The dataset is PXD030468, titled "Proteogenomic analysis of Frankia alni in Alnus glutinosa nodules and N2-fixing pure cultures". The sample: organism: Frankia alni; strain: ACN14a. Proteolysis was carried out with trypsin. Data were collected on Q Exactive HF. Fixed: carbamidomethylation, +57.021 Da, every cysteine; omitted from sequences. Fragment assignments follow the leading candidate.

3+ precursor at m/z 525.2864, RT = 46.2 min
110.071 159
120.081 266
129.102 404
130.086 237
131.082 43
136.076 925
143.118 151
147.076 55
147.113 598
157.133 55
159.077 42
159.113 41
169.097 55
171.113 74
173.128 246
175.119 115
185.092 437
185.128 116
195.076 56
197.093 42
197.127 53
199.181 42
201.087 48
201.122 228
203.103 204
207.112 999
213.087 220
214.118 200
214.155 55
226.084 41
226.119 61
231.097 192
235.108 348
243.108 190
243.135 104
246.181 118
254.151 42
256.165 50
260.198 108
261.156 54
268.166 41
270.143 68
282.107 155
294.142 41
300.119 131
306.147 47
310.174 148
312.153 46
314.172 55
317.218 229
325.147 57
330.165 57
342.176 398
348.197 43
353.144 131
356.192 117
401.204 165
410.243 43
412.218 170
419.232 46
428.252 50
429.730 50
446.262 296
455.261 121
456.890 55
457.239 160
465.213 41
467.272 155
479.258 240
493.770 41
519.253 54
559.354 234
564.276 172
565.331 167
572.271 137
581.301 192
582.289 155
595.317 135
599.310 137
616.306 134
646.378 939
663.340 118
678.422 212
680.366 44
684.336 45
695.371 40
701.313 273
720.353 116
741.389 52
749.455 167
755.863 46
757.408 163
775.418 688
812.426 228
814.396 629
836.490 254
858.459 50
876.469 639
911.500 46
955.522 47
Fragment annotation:
mz,ion
147.11,y1+
246.18,y2+
317.22,y3+
159.11,y3++
446.26,y4+
646.38,y6+
775.42,y7+
876.47,y8+
214.12,b2+
342.18,b3+
455.26,b4+
599.31,b6+
129.10,y1-H2O+
130.09,y1-NH3+
428.25,y4-H2O+
757.41,y7-H2O+
858.46,y8-H2O+
429.73,y8-H2O++
197.09,b2-NH3+
325.15,b3-NH3+
581.30,b6-H2O+
582.29,b6-NH3+
680.37,b7-H2O+
312.15,internal VTE-H2O
314.17,internal IEA
330.17,internal VTE
356.19,internal NQI
401.20,internal SIEA
Peptide matches:
1. VNQIGSVTESIEAVK: 99%
Modifications: none | Calculated monoisotopic mass: 1572.8359 Da | Error: +0.9 ppm | Observed mass: 1572.837 Da | Residues whose order the peaks leave open: V1-N2, G5-S6, S10-I11